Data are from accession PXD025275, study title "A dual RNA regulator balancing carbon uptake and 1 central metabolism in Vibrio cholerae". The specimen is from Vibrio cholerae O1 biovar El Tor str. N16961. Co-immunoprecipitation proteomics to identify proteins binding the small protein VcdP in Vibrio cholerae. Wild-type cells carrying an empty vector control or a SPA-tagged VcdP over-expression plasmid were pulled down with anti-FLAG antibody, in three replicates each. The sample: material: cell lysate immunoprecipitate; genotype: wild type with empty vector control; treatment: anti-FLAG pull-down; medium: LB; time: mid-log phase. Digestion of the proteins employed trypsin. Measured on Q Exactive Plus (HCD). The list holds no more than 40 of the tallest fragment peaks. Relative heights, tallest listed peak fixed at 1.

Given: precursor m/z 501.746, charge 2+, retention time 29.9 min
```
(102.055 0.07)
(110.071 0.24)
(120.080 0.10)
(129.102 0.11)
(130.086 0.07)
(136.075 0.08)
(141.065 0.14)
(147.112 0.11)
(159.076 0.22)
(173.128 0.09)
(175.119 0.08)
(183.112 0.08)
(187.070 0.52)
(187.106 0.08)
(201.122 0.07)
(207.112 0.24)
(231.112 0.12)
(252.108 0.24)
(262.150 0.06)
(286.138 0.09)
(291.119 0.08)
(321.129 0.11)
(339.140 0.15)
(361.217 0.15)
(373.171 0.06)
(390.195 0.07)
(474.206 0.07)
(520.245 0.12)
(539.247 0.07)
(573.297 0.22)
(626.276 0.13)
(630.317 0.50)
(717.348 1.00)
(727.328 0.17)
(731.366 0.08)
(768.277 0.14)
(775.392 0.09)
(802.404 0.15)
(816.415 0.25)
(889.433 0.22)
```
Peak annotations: 102.055: Imm-E | 159.076: a2+ | 175.119: y1+ | 187.070: b2+ | 187.106: internal VS | 262.150: y2+ | 286.138: b3+ | 361.217: y3+ | 373.171: b4+ | 573.297: y5+ | 630.317: y6+ | 717.348: y7+ | 816.415: y8+
Candidate peptides:
- GEVSGPDVSR	near certain, 99%
Modifications: none
Molecular formula: C40H67N13O17
Calculated mass: 1001.4778 Da
Matched intensity: 50%
Bonds covered: 7 of 9
From protein: ATP-dependent protease ATPase subunit HslU (hslU, Q9KNQ7)
Residues whose order the peaks leave open: G1-E2, P6-D7